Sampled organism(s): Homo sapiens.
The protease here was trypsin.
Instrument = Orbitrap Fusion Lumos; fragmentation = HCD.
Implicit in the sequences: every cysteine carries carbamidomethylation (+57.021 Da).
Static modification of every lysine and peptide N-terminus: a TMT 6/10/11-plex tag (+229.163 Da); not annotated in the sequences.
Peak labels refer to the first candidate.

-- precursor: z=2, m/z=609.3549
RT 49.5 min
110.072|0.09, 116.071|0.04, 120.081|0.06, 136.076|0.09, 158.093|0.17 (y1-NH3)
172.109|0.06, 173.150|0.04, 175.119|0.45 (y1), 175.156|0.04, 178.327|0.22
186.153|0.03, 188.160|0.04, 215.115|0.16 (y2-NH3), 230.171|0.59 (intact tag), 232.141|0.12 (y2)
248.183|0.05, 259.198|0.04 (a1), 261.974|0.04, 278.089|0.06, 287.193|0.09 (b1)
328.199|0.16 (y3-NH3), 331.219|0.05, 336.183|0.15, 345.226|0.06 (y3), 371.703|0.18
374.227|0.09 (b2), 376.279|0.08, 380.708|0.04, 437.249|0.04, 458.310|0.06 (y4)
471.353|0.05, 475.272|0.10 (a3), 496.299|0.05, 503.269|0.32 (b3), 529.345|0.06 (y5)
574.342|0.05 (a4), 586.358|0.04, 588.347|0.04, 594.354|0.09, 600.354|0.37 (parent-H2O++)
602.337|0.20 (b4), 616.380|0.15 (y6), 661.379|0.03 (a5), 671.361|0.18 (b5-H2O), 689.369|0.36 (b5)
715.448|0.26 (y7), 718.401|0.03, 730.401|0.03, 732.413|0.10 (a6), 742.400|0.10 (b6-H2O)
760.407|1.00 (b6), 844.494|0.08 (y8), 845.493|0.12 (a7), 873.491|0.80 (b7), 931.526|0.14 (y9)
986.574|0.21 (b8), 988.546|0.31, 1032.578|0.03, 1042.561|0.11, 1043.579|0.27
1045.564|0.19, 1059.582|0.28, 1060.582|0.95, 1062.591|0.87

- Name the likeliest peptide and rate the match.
  1) GSEVSALLGR (confident)

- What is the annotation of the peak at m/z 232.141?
  The m/z 232.141 peak is y2, meaning the last 2 residues (GR), charge 1+.

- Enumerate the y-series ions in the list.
  y1, y2, y3, y4, y5, y6, y7, y8 and y9.

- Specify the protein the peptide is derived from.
  ATP synthase F(1) complex subunit beta, mitochondrial (ATP5F1B, P06576), residues 315 to 324.

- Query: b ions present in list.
  b1, b2, b3, b4, b5, b6, b7 and b8.